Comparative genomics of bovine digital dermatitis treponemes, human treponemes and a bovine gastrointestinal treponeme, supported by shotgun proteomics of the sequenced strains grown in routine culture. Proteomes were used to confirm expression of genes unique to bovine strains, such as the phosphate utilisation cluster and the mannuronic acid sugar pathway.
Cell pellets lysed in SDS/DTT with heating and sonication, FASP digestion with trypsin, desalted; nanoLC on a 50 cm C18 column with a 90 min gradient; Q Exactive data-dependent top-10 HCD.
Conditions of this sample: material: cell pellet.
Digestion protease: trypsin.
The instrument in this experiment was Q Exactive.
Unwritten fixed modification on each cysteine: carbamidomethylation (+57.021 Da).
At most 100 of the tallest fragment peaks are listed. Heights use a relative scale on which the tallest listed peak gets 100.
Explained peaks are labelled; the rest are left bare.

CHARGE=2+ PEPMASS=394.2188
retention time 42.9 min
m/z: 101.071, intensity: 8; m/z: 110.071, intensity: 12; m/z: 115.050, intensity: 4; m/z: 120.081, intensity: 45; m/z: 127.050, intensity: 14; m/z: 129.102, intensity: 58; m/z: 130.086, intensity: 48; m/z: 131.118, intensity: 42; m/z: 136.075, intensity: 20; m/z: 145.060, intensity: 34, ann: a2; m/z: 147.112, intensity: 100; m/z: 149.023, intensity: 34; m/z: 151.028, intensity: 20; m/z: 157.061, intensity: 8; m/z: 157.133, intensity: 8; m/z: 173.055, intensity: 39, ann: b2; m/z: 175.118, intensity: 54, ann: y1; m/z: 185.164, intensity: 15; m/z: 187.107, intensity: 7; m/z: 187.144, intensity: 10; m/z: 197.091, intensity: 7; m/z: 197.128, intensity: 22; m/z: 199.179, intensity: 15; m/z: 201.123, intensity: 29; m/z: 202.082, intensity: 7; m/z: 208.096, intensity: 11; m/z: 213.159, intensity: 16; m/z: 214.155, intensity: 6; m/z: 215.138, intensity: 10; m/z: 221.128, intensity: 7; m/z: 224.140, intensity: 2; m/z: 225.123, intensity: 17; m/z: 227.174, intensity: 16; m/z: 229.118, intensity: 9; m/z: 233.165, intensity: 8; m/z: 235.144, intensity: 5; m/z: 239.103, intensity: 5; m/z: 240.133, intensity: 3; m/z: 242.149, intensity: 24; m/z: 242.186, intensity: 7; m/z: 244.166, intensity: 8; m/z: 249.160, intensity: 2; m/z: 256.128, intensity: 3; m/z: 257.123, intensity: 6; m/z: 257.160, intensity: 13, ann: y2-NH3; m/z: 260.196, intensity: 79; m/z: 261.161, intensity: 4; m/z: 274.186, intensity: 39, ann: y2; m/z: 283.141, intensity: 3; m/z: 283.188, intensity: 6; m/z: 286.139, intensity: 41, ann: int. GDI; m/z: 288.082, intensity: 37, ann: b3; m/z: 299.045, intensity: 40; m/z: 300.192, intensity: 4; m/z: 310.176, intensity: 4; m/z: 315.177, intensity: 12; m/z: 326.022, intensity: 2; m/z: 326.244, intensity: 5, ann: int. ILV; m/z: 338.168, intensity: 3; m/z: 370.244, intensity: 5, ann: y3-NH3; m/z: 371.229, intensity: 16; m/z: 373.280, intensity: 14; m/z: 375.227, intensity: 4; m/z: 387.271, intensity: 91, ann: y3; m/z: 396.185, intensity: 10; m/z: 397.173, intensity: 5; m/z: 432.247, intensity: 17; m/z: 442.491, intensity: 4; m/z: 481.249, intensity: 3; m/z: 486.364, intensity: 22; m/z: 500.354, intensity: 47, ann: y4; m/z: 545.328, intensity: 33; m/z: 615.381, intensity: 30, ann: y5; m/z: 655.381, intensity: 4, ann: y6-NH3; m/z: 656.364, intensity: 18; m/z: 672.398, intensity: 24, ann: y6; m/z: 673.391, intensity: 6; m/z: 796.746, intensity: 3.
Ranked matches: {"DGDILVR": "99%"}
Modifications: none; Intensity explained: 31%; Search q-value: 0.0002; From protein: ABC transporter substrate-binding protein (HMPREF9195_00521, A0AA87NSU5); Neutral mass: 786.423 Da; Order taken from the database: none